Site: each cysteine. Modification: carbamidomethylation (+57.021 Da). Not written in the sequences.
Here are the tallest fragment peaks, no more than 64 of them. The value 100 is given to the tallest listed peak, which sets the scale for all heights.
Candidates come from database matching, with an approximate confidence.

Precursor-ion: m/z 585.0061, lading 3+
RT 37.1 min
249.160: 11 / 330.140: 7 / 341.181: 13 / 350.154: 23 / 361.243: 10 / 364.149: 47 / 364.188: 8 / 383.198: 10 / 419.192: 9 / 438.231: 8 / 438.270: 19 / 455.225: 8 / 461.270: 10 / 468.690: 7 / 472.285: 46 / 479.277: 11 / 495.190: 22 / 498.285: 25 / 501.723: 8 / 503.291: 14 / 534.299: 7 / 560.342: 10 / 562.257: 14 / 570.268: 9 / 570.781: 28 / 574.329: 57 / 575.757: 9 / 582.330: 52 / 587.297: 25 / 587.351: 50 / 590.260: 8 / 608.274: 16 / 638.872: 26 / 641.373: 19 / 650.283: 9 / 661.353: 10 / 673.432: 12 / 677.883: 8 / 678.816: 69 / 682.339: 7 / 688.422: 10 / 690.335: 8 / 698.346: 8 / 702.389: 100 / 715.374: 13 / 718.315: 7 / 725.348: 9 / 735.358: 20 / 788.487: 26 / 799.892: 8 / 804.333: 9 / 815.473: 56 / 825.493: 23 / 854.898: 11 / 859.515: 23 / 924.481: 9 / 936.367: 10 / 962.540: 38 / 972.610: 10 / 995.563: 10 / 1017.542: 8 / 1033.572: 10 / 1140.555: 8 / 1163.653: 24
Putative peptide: SLYIIPAHANLVSQVK
Match probability: 0.90
Modified residues: none; Calculated mass: 1751.9934 Da; Precursor error: +1.7 ppm; Explained intensity: 13%; Bond coverage: 6 of 15; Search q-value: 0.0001; Measured neutral mass: 1751.996 Da; Residues the ladder does not order: S1-Y3, P6-A7, H8-L11, S13-K16
Annotated peaks:
249.160: 11 (?) / 330.140: 7 (?) / 341.181: 13 (?) / 350.154: 23 (?) / 361.243: 10 (?) / 364.149: 47 (?) / 364.188: 8 (b3+) / 383.198: 10 (?) / 419.192: 9 (?) / 438.231: 8 (?) / 438.270: 19 (?) / 455.225: 8 (?) / 461.270: 10 (y4+) / 468.690: 7 (?) / 472.285: 46 (?) / 479.277: 11 (?) / 495.190: 22 (?) / 498.285: 25 (y9++) / 501.723: 8 (?) / 503.291: 14 (?) / 534.299: 7 (?) / 560.342: 10 (y5+) / 562.257: 14 (?) / 570.268: 9 (?) / 570.781: 28 (?) / 574.329: 57 (?) / 575.757: 9 (?) / 582.330: 52 (y11++) / 587.297: 25 (?) / 587.351: 50 (?) / 590.260: 8 (?) / 608.274: 16 (?) / 638.872: 26 (y12++) / 641.373: 19 (?) / 650.283: 9 (?) / 661.353: 10 (?) / 673.432: 12 (?) / 677.883: 8 (?) / 678.816: 69 (?) / 682.339: 7 (?) / 688.422: 10 (?) / 690.335: 8 (?) / 698.346: 8 (?) / 702.389: 100 (?) / 715.374: 13 (?) / 718.315: 7 (?) / 725.348: 9 (?) / 735.358: 20 (?) / 788.487: 26 (?) / 799.892: 8 (?) / 804.333: 9 (?) / 815.473: 56 (?) / 825.493: 23 (?) / 854.898: 11 (?) / 859.515: 23 (?) / 924.481: 9 (?) / 936.367: 10 (?) / 962.540: 38 (?) / 972.610: 10 (?) / 995.563: 10 (y9+) / 1017.542: 8 (?) / 1033.572: 10 (?) / 1140.555: 8 (?) / 1163.653: 24 (y11+)
Probably mixed in: TFDMIQEISESENKEDYKK, 4+, precursor 584.27. Ions: 364.15 b3+ | 438.27 y3+ | 495.19 b4+ | 608.27 b5+ | 682.34 y5+ | 924.48 y7+ | 1140.56 y9+

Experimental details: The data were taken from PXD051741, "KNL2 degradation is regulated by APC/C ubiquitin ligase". Source species: Arabidopsis thaliana. Conditions of this sample: extract: IgG bead affinity purification, in-gel tryptic digest. Enzymatic digestion was performed using trypsin. Instrument: maXis.